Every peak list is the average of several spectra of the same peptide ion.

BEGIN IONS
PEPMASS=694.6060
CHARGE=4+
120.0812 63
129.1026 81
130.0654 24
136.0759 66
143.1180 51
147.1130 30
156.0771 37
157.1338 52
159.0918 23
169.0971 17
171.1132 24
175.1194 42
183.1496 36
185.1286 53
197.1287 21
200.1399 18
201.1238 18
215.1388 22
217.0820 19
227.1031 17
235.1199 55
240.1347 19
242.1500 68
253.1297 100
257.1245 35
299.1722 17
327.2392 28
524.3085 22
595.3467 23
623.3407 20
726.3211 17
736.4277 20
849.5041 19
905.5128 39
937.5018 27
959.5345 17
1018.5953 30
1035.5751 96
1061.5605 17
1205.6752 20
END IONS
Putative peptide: APILEALNDLGYEKPSPIQAEC(+57.02)IPH (90%)
Calculated mass: 2774.3949 Da; Intensity explained: 27%; Cleavages seen: 7 of 24; Species: Escherichia coli
Fragment assignments: 156.0771 y1, 253.1297 y2, 726.3211 y6, 169.0971 b2, 524.3085 b5, 595.3467 b6, 937.5018 b9, 235.1199 y2-18, 299.1722 ALN internal, 136.0759 immonium Y

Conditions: Organism: Escherichia coli. MS2 fragmentation method: HCD.